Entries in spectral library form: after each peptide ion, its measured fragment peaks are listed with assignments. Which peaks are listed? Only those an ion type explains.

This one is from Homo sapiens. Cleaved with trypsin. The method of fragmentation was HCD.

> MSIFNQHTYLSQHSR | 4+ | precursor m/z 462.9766
101.071	5	Q immonium
104.053	71	M immonium
110.072	12	H immonium
120.081	35	F immonium
136.076	3	Y immonium
173.129	100	int(SI-28)
175.119	4	y1
183.113	3	int(SI-18)
191.085	20	a2
200.109	4	y3^2+
201.070	3	b2-18
201.124	15	int(SI)
219.080	13	b2
262.119	4	int(FN)
262.151	8	y2
307.654	5	y5^2+
314.153	4	b3-18
399.210	16	y3
457.557	3	y11^3+
457.891	5	y11^3+ 13C
496.252	4	y8^2+
506.580	24	y12^3+
527.237	4	int(FNQH)
527.268	8	y4
544.275	5	y13^3+
555.776	13	y9-18^2+
564.781	18	y9^2+
614.301	31	y5
619.806	6	y10-18^2+
620.300	9	y10-17^2+
628.813	4	y10^2+
676.828	6	y11-18^2+
677.320	8	y11-17^2+
685.832	23	y11^2+
727.386	14	y6
750.361	15	y12-18^2+
750.859	20	y12-17^2+
759.367	81	y12^2+
890.449	15	y7
991.500	18	y8
1128.556	8	y9
Probability correct: 99%

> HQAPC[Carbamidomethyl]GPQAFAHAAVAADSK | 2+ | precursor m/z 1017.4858
110.072	68	H immonium
129.103	25	y1-18
147.113	11	y1
234.145	14	y2
248.115	9	b2-18
249.098	51	b2-17
266.125	96	b2
319.152	71	b3-18
337.162	100	b3
349.172	12	y3
420.210	13	y4
491.247	58	y5
590.313	18	y6
661.353	17	y7
732.389	13	y8
772.357	11	b15^2+
807.882	15	b16^2+
849.405	20	y17^2+
869.446	16	y9
884.922	13	y18^2+
900.916	16	b18^2+
940.447	12	y19-17^2+
948.953	12	y19^2+
1008.484	43	precursor-18^2+
1008.972	17	precursor-17^2+
1165.527	11	b11
1373.610	13	b13
1543.717	15	b15
1697.809	66	y17
1768.828	28	y18
Probability correct: 99%

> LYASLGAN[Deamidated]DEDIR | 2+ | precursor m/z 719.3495
102.055	24	E immonium
136.076	93	Y immonium
143.118	16	int(LG-28)
171.113	17	int(LG)
173.128	9	int(SL-28)
175.119	23	y1
183.113	6	int(SL-18)
201.124	24	int(SL)
207.113	6	int(YA-28)
229.119	7	int(DI)
235.108	7	int(YA)
242.149	6	int(LGA)
249.160	75	a2
277.155	54	b2
288.203	76	y2
348.193	10	b3
417.214	8	b4-18
532.272	12	y4
647.305	42	y5
762.325	54	y6
833.366	25	y7
890.383	100	y8
1003.467	30	y9
1090.506	44	y10
1161.550	50	y11
Probability correct: 99%

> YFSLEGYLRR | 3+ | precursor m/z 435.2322
112.087	2	R-17 immonium
120.081	18	F immonium
136.076	67	Y immonium
173.129	8	int(SL-28)
175.119	8	y1
201.124	2	int(SL)
235.108	1	int(FS)
283.144	31	a2
311.139	3	b2
332.698	8	y5^2+
397.220	5	y6^2+
453.762	6	y7^2+
488.273	2	y8-18^2+
497.278	100	y8^2+
561.807	8	y9-18^2+
570.812	52	y9^2+
647.364	3	y5-17
664.391	2	y5
776.405	5	y6-17
793.431	1	y6
Probability correct: 99%

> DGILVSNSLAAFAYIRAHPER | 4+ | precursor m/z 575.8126
120.082	17	F immonium
136.077	48	Y immonium
175.120	18	y1
185.166	29	int(LV-28)
201.125	4	int(SL)
202.085	7	int(SN)
213.161	15	int(LV)
258.147	14	a3
286.142	42	b3
289.116	5	int(SNS)
384.188	4	y3-17
399.229	7	b4
556.808	11	y9^2+
557.304	14	y9^2+ 13C
601.654	4	y16^3+
630.341	29	y10^2+
665.858	42	y11^2+
701.376	88	y12^2+
757.915	29	y13^2+
801.435	41	y14^2+
849.948	5	y15-17^2+
858.463	20	y15^2+
893.468	19	y16-17^2+
901.975	100	y16^2+
951.513	6	y17^2+
Probability correct: 99%

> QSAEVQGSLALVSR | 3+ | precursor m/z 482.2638
157.134	11	int(LA-28)
158.092	7	y1-17
159.077	3	int(SA)
173.129	10	int(SL-28)
175.119	20	y1
183.113	3	int(SL-18)
185.129	9	int(LA)
198.088	7	b2-18
201.087	11	int(AE)
201.124	4	int(SL)
216.099	3	b2
228.134	6	int(VQ)
245.125	13	y2-17
262.151	21	y2
269.125	3	b3-18
270.109	4	b3-17
288.119	5	int(SAE)
300.155	3	int(AEV)
343.210	3	y3-18
344.190	6	y3-17
361.219	51	y3
387.186	5	int(SAEV)
398.167	15	b4-18
399.150	11	b4-17
416.178	12	b4
456.768	3	y9-18^2+
457.275	5	y4-17
474.304	69	y4
497.236	17	b5-18
515.247	12	b5
545.341	100	y5
625.294	4	b6-18
658.425	22	y6
682.316	3	b7-18
745.454	6	y7
769.349	12	b8-18
784.467	7	y8-18
802.477	19	y8
Probability correct: 99%